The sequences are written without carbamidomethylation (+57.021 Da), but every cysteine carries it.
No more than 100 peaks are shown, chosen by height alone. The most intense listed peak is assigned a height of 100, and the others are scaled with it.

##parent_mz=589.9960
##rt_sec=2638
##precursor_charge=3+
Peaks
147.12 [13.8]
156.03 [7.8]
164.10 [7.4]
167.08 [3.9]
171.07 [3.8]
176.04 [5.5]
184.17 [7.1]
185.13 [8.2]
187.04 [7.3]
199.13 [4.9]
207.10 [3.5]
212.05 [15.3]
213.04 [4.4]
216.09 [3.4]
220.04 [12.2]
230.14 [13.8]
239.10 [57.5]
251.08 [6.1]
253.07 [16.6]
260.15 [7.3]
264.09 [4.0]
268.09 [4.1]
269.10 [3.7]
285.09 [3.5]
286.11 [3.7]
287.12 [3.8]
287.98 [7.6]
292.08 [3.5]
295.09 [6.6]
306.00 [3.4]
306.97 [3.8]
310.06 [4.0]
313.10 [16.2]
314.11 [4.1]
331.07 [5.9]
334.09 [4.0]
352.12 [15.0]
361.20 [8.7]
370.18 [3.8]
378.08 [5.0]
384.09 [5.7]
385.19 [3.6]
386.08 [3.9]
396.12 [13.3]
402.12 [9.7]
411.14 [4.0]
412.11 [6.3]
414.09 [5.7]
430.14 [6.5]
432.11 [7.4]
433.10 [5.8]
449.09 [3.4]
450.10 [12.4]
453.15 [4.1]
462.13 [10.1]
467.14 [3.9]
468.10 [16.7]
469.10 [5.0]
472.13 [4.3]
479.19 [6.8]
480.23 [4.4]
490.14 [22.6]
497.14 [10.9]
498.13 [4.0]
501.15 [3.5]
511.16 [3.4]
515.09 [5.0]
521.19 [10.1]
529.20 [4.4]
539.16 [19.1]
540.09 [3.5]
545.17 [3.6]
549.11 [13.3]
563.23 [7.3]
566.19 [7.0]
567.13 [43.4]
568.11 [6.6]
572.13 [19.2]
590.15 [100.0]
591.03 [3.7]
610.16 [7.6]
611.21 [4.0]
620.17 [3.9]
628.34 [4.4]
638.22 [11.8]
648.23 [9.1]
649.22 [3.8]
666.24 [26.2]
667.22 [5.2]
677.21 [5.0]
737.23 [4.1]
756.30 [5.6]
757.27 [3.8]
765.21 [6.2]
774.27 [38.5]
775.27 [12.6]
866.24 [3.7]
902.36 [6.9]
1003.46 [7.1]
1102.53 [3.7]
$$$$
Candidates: {"HN[+0.9840]GTGVVVTKPNTTTLK": 0.98}
Elemental formula: C76H130N22O26
Intensity explained: 35%
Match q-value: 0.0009
Source protein: Uncharacterized protein ORF70 (ORF70, F1D192)
Precursor neutral mass: 1766.966 Da
Residues whose order the peaks leave open: H1-N2
Marked peaks: {"147.12": "y1", "260.15": "y2", "361.20": "y3", "462.13": "y4", "563.23": "y5", "677.21": "y6", "774.27": "y7", "902.36": "y8", "1003.46": "y9", "1102.53": "y10", "253.07": "b2", "310.06": "b3", "411.14": "b4", "468.10": "b5", "567.13": "b6", "666.24": "b7", "765.21": "b8", "866.24": "b9", "545.17": "y5-H2O", "756.30": "y7-H2O", "292.08": "b3-H2O", "450.10": "b5-H2O", "549.11": "b6-H2O", "648.23": "b7-H2O", "539.16": "a6", "469.10": "b5 13C", "568.11": "b6 13C", "667.22": "b7 13C", "775.27": "y7 13C"}

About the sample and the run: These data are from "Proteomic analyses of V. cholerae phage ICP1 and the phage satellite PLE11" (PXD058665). Species in the dataset: Vibrio cholerae O1 biovar El Tor str. N16961 and Vibrio phage ICP1_2006_E. Sample details: strain: ICP1_2006_Dha_E deltaCRISPR deltacas2-3; material: purified ICP1 virions; genotype: PLE-negative host; treatment: infection with ICP1_2006_Dha_E deltaCRISPR deltacas2-3 at MOI 2.5. Proteolysis: trypsin. Instrument: Orbitrap Fusion Lumos, HCD. Fragments were measured at unit resolution, so match them within 0.5 m/z.